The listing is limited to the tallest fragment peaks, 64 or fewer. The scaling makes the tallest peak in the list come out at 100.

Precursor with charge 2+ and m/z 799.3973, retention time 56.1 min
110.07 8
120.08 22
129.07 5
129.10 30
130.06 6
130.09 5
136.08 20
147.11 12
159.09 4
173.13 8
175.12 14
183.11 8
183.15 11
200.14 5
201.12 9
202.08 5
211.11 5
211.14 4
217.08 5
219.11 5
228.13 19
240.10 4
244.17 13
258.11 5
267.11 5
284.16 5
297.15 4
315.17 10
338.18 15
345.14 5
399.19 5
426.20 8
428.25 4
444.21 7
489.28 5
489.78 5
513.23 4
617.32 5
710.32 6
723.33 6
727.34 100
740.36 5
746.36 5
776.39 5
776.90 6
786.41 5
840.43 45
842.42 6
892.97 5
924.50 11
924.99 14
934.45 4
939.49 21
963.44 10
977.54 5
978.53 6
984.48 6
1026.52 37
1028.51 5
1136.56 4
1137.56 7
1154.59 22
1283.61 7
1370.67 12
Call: LNSEQSVIPYEYR
Estimated confidence: very high
Modifications: none
Chemical formula: C71H108N18O24
Backbone bonds with an ion: 9 of 12
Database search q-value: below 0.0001
Fragment assignments: y5 (727.34), y6 (840.43), y8 (1026.52), y9 (1154.59), y7 (939.49), imm. Y (136.08), b2 (228.13), y2 (338.18), y1 (175.12), y11 (1370.67), int. IP-CO (183.15), b3 (315.17), b4-H2O (426.20), y9-NH3 (1137.56), b4 (444.21), y5-NH3 (710.32), b2-NH3 (211.11), int. NS (202.08), a2 (200.14), int. SE (217.08), int. SEQ (345.14), b7-H2O (740.36), int. EQ (258.11), int. QSVI (428.25), b3-H2O (297.15), int. EQ-H2O (240.10), int. IP (211.14), y9-H2O (1136.56)

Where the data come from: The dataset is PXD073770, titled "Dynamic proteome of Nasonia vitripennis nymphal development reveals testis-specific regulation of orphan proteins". Organism of origin: Nasonia vitripennis. Digestion was done with trypsin. Mass spectrometer: Q Exactive HF.